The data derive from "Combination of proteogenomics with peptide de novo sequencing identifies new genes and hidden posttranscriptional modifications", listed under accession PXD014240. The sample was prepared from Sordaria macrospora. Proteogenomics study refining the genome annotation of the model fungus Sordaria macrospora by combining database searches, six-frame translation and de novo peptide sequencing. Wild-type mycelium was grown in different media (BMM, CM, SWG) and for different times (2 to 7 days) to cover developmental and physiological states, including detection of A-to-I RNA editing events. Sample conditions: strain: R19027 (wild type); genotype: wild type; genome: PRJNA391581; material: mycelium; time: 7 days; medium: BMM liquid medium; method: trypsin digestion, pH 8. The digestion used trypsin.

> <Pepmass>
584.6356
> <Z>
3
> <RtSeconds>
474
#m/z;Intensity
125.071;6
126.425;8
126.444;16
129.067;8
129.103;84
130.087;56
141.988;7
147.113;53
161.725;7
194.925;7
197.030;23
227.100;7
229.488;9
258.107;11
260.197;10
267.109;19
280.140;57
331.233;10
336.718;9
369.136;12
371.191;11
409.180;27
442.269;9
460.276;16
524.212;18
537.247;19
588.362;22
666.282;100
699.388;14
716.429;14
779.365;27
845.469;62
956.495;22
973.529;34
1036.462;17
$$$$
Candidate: AAHEQELQEQKEALK (firm)
Modifications: none | Calculated monoisotopic mass: 1750.8850 Da | Error: -0.0 ppm | Explained intensity: 82% | Bond coverage: 11 of 14 | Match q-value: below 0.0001 | Organism: Sordaria macrospora
Matched peaks: {"b6": 666.282, "y1-H2O": 129.103, "y7": 845.469, "b3": 280.140, "y1-NH3": 130.087, "y1": 147.113, "y8": 973.529, "b4": 409.180, "b7": 779.365, "y8-NH3": 956.495, "internal-HE": 267.109, "b5": 537.247, "internal-HEQE": 524.212, "b9": 1036.462, "y4": 460.276, "y6": 716.429, "internal-EQ": 258.107, "internal-QEL": 371.191, "y3": 331.233, "y2": 260.197, "y4-H2O": 442.269, "b2-H2O": 125.071}